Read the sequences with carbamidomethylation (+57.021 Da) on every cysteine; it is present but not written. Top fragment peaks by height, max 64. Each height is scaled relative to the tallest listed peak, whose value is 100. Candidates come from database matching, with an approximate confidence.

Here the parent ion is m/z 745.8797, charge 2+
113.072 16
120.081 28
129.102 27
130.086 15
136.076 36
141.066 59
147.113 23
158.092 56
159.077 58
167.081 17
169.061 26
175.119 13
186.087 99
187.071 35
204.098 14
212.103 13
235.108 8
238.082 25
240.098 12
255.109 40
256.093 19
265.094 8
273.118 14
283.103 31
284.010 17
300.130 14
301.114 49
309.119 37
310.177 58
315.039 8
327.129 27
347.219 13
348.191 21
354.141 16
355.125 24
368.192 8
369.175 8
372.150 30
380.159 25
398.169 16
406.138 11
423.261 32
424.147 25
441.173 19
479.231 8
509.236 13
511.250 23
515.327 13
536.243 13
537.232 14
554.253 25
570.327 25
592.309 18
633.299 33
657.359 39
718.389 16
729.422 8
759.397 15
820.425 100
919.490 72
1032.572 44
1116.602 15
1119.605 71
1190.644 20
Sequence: NAN(+0.98)ASLVYSFLYK
Estimated confidence: medium, 65%
Could also be: N(+0.98)ANASLVYSFLYK [very low, 30%]
Localization is not certain.
Protein's organism: Homo sapiens
Neutral mass: 1489.745 Da
Peak identities (first sequence): {"147.113": "y1", "310.177": "y2", "423.261": "y3", "570.327": "y4", "657.359": "y5", "820.425": "y6", "919.490": "y7", "1032.572": "y8", "1119.605": "y9", "1190.644": "y10", "186.087": "b2", "301.114": "b3", "372.150": "b4", "129.102": "y1-H2O", "130.086": "y1-NH3", "169.061": "b2-NH3", "283.103": "b3-H2O", "354.141": "b4-H2O", "355.125": "b4-NH3", "441.173": "b5-H2O", "554.253": "b6-H2O", "158.092": "a2", "273.118": "a3", "141.066": "AS-H2O internal", "159.077": "AS internal", "187.071": "AN(+0.98) internal", "235.108": "SF internal", "348.191": "SFL internal", "380.159": "YSF-H2O internal", "398.169": "YSF internal", "511.250": "YSFL internal", "120.081": "imm F", "136.076": "imm Y"}

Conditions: The sample originates from Homo sapiens. Proteins were digested with trypsin. Fragmentation was carried out by HCD.